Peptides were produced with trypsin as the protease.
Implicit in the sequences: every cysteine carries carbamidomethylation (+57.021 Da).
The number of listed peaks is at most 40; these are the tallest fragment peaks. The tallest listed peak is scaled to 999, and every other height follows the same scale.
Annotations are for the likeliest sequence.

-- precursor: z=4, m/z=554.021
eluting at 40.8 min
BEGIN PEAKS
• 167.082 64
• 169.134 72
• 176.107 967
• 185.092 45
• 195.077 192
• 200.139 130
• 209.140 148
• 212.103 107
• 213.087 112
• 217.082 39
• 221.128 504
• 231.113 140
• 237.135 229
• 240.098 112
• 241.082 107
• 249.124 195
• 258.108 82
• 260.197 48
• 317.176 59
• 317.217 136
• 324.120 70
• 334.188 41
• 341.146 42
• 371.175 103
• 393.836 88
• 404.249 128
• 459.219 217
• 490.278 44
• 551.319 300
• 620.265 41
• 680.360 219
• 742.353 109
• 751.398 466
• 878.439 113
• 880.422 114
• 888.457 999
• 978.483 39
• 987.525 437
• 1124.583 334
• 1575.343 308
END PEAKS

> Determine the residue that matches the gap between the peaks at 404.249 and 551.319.
For a gap of 147.070, the match is phenylalanine (F), with residue mass 147.068.

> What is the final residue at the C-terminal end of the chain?
Lysine (K)

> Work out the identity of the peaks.
y_2 at 260.197 | y_3 at 317.217 | y_4 at 404.249 | y_5 at 551.319 | y_6 at 680.360 | y_7 at 751.398 | y_8 at 888.457 | y_9 at 987.525 | y_10 at 1124.583 | b_2 at 249.124 | b_2-H2O at 231.113 | a_2 at 221.128 | VH-CO internal at 209.140 | TD internal at 217.082 | VH internal at 237.135 | QE-H2O internal at 240.098 | QE internal at 258.108 | PVH internal at 334.188

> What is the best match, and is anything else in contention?
  FTQETDNGPVHVHAEFSGLK | 99%

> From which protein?
Superoxide dismutase [Cu-Zn] (SOD, Q01137), residues 19 to 38 (shared; other genes: 1).

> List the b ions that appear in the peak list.
b2.

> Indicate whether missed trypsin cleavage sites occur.
None present.